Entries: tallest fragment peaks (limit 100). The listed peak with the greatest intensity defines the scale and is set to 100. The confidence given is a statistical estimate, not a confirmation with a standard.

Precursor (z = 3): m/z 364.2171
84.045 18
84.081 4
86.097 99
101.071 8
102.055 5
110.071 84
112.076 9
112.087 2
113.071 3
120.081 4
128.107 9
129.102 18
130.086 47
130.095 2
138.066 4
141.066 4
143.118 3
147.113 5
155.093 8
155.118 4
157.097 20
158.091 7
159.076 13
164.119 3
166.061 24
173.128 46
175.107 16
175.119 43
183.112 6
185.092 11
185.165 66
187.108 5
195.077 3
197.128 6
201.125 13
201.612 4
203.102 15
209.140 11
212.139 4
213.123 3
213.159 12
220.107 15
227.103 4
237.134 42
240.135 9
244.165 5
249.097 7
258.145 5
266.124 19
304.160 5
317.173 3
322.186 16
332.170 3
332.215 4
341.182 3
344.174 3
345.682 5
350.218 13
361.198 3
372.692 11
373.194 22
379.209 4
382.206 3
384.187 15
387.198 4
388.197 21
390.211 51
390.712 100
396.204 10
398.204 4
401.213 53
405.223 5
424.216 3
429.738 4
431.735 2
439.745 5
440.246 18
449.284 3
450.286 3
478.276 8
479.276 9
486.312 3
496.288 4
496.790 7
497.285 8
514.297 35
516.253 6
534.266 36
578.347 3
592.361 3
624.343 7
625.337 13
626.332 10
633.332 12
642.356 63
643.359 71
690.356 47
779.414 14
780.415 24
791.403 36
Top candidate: VLVHQLPER
Chance of being right: 99%
Modifications: none
Calculated monoisotopic mass: 1089.6295 Da
Precursor error: -0.0 ppm
Intensity explained: 39%
Bonds covered: 8 of 8
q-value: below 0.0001
Protein match: Small ribosomal subunit protein uS4 (rpsD, A0A9R0NRC1)
Species: Amycolatopsis mediterranei
Residues the ladder does not order: none
Identified fragments: {"84.045": "E-H2O immonium", "86.097": "L/I immonium", "101.071": "Q immonium", "102.055": "E immonium", "110.071": "H immonium", "112.087": "R-NH3 immonium", "158.091": "y1-NH3", "175.119": "y1", "185.165": "a2", "213.159": "b2", "304.160": "y2", "350.218": "internal-LVH", "379.209": "internal-HQL", "384.187": "y3-NH3", "390.211": "y6++", "401.213": "y3", "439.745": "y7++", "449.284": "b4", "478.276": "internal-LVHQ", "496.288": "y8++", "514.297": "y4", "624.343": "y5-H2O", "642.356": "y5", "779.414": "y6"}

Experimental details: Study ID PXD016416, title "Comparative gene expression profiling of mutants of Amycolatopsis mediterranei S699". The biological material was derived from Amycolatopsis mediterranei S699. Recorded for this sample: material: cells. Digestion protease: trypsin. Which instrument? Q Exactive.